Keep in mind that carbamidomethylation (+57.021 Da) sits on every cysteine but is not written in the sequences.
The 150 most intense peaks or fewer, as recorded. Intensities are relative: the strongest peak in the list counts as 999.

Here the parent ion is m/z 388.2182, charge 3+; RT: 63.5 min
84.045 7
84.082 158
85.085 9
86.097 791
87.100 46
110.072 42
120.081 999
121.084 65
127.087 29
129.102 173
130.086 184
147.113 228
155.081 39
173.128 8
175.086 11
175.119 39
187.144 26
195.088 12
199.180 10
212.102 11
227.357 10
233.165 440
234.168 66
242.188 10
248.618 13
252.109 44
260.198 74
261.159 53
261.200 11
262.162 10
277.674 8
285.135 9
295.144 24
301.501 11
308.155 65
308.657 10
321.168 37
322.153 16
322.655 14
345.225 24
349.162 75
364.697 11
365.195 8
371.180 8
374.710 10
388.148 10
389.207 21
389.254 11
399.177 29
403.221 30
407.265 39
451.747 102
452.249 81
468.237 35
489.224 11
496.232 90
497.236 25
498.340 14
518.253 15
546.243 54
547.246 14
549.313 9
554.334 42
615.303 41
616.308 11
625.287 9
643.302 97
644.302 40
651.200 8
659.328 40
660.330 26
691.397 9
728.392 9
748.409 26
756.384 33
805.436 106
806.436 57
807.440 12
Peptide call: LFPGGHFFIK (prob. 99%)
Modified residues: none
Elemental formula: C60H83N13O11
Monoisotopic mass: 1161.6335 Da
Precursor error: -0.6 ppm
Backbone bonds with an ion: 8 of 9
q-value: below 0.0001
Protein: Thioesterase domain protein (MXAN_3486, Q1D6P2)
Residues: 239-248
Protein's organism: Myxococcus xanthus
Peak annotations: 84.082 imm K-NH3, 85.085 imm K-NH3 isotope, 86.097 imm L/I, 87.100 imm L/I isotope, 110.072 imm H, 120.081 imm F, 121.084 imm F isotope, 127.087 internal-PG-CO, 129.102 y1-H2O, 130.086 y1-NH3, 147.113 y1, 155.081 internal-PG, 195.088 internal-GH, 212.102 internal-PGG, 233.165 a2, 234.168 a2 isotope, 242.188 y2-H2O, 252.109 internal-GGH, 260.198 y2, 261.159 b2, 261.200 y2 isotope, 262.162 b2 isotope, 277.674 y4++, 285.135 internal-HF, 295.144 internal-FF, 301.501 y8+++, 349.162 internal-PGGH, 374.710 y6++, 389.254 y3-H2O, 399.177 internal-GGHF, 403.221 y7++, 407.265 y3, 451.747 y8++, 452.249 y8++ isotope, 489.224 internal-GHFF, 496.232 internal-PGGHF, 497.236 internal-PGGHF isotope, 554.334 y4, 643.302 internal-PGGHFF, 644.302 internal-PGGHFF isotope, 691.397 y5, 728.392 a7, 748.409 y6, 756.384 b7, 805.436 y7, 806.436 y7 isotope, 807.440 y7 2nd isotope

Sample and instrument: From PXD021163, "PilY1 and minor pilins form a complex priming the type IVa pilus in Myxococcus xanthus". Sample species: Myxococcus xanthus DK 1622. Sample details: strain: DK1622 derivative. Enzyme: trypsin. MS used: Q Exactive.